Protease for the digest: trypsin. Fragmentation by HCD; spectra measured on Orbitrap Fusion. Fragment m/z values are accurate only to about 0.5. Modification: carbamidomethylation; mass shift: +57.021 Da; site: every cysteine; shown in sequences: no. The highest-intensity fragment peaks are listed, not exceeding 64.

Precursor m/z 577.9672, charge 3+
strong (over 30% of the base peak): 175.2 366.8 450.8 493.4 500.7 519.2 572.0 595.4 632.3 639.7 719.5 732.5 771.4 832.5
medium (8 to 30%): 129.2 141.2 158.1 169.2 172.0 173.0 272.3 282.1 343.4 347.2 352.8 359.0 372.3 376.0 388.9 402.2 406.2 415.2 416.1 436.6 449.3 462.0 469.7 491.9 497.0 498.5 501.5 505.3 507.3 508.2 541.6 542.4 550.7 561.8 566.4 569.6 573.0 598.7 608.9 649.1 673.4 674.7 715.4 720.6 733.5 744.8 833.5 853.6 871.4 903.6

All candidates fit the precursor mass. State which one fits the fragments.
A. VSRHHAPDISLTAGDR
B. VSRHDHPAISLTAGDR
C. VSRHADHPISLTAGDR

Option B.

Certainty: 99%
What each peak is:
169.2 b2-H2O+
175.2 y1+
343.4 b3+
347.2 y3+
366.8 b6++
415.2 b7++
450.8 b8++
500.7 y10++
507.3 b9++
519.2 y5+
569.6 y11++
572.0 precursor-H2O+++
595.4 b5+
632.3 y6+
715.4 b6-NH3+
719.5 y7+
720.6 y7+ iso1
732.5 b6+
733.5 b6+ iso1
832.5 y8+
833.5 y8+ iso1
903.6 y9+